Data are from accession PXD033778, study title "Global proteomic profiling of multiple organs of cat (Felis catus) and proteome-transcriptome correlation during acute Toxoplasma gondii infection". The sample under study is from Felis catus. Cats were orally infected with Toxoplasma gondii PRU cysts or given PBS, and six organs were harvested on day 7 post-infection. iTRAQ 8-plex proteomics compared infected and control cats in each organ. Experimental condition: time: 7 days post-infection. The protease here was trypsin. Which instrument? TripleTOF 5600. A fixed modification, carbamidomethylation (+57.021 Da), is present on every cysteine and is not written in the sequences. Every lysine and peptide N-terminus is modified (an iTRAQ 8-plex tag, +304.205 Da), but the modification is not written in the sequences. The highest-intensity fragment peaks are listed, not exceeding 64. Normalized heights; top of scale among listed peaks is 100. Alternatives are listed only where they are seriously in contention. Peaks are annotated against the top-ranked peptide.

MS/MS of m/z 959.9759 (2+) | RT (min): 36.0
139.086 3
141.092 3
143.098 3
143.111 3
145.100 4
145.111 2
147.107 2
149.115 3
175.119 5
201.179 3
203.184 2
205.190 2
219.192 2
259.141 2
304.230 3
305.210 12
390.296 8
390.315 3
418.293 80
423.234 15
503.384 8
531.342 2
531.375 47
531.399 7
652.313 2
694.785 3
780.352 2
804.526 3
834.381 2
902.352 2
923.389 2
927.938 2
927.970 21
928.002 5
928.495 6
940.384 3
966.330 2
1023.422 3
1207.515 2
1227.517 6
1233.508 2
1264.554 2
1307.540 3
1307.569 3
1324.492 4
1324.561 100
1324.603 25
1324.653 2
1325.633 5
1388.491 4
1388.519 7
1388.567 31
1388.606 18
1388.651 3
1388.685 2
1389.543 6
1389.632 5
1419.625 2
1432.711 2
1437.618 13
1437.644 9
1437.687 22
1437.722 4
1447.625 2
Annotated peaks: 175.119 is y1 +R, 423.234 is y3 +FT, 652.313 is y6 +GGD, 780.352 is y7 +Q, 940.384 is y8 +C, 1388.567 is y12, 694.785 is y12++, 418.293 is b1 +I, 531.375 is b2 +I, 1324.653 is b9, 259.141 is y2-NH3, 1023.422 is y9-CH4SO, 1227.517 is y11-CH4SO, 1324.561 is y12-CH4SO, 1437.644 is y13-CH4SO, 1432.711 is b11-CH4SO, 390.296 is a1, 503.384 is a2, 927.970 is precursor-CH4SO++, 305.210 is intact tag
Best candidate: IIPGFM(+15.99)CQGGDFTR (prob. 99%)
Modified residues: oxidation on M6
Explained intensity: 63%
Measured neutral mass: 1917.937 Da
Order not shown by the fragments: P3-M6, G10-D11, F12-T13